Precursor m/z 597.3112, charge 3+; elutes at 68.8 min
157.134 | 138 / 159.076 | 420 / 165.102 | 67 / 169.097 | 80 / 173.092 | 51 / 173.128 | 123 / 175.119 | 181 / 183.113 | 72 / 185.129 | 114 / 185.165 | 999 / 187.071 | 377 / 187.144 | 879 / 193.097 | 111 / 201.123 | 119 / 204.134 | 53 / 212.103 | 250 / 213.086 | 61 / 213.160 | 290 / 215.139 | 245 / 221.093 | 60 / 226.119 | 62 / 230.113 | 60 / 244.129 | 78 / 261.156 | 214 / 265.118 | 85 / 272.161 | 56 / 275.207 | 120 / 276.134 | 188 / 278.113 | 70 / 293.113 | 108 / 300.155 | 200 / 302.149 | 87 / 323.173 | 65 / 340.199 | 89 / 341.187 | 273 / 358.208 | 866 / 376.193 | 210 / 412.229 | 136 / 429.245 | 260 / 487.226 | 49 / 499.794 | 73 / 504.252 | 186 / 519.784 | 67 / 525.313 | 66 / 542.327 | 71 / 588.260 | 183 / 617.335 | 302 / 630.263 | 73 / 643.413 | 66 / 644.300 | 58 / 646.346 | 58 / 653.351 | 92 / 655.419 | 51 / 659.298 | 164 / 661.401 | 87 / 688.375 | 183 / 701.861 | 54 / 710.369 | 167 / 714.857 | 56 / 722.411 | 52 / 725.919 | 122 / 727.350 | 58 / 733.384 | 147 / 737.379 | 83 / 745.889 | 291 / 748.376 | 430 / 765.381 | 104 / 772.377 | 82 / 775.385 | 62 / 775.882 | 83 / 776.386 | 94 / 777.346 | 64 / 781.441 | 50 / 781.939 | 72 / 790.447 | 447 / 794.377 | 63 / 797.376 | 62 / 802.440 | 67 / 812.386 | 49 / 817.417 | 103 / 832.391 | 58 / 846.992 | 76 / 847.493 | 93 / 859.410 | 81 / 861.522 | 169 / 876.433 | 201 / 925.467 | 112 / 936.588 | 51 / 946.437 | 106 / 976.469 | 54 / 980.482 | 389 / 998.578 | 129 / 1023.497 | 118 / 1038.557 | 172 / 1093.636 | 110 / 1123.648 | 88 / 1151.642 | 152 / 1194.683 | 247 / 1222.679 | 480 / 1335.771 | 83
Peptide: DALANGSYHAFTGPLKK
How sure: high, 99%
Calculated monoisotopic mass: 1788.9159 Da
Share of listed intensity explained: 15%
Protein: Bmp family protein (SPO0648, Q5LVQ2)
Species: Ruegeria pomeroyi
Neutral mass: 1788.912 Da
Fragment matches: 159.076 a(2); 187.071 b(2); 745.889 y(14)++; 300.155 b(3); 861.522 y(8); 710.369 y(13)++; 998.578 y(9); 275.207 y(2); 653.351 y(12)++; 737.379 y(14)-NH3++; 499.794 y(9)++; 643.413 y(6); 272.161 a(3); 701.861 y(13)-NH3++
Apparently also in the isolation window: VIEETQRPAIILAPNK, charge 3, m/z 598.02; its peaks: 213.160 b(2); 261.156 y(2); 358.208 y(3); 429.245 y(4); 542.327 y(5); 936.588 y(9)

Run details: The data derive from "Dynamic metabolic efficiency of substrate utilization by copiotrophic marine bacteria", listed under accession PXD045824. Species listed for the study: Alteromonas macleodii and Ruegeria pomeroyi DSS-3. Digestion was done with trypsin. The measurements were made on Orbitrap Fusion.